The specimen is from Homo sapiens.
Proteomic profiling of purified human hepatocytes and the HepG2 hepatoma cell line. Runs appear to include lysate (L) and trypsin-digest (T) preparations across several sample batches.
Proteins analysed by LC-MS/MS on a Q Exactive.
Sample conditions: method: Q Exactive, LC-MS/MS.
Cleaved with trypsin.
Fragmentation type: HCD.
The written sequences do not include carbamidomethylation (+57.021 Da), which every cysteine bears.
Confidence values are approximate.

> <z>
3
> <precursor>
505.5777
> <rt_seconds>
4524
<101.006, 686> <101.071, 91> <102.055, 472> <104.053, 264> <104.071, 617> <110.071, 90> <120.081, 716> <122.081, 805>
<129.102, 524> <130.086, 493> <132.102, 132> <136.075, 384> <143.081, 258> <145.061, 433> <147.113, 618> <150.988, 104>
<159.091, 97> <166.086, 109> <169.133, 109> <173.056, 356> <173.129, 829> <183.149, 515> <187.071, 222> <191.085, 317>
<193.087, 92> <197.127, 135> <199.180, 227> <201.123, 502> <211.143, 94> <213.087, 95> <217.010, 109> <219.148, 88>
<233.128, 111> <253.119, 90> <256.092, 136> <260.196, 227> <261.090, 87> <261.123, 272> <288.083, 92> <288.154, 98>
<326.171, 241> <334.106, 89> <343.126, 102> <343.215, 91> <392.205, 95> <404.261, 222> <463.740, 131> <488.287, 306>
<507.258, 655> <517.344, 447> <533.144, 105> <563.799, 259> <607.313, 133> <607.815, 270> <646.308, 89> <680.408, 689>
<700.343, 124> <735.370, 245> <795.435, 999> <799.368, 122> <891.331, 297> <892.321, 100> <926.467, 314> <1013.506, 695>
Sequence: N(+0.98)GESLSMDYIRTK (0.99)
Mods: deamidation on N1 | Chemical formula: C63H103N17O24S | Calculated monoisotopic mass: 1513.7083 Da | Intensity explained: 45% | Species: Homo sapiens | Order taken from the database: R11-T12
Annotated peaks:
102.055	imm. E
104.053	imm. M
129.102	y1-H2O
130.086	y1-NH3
136.075	imm. Y
145.061	a2
147.113	y1
173.056	b2
288.154	internal SLS
334.106	internal SMD
404.261	y3
463.740	y7++
507.258	y8++
517.344	y4
563.799	y9++
607.313	y10++
680.408	y5
700.343	y12++
795.435	y6
926.467	y7
1013.506	y8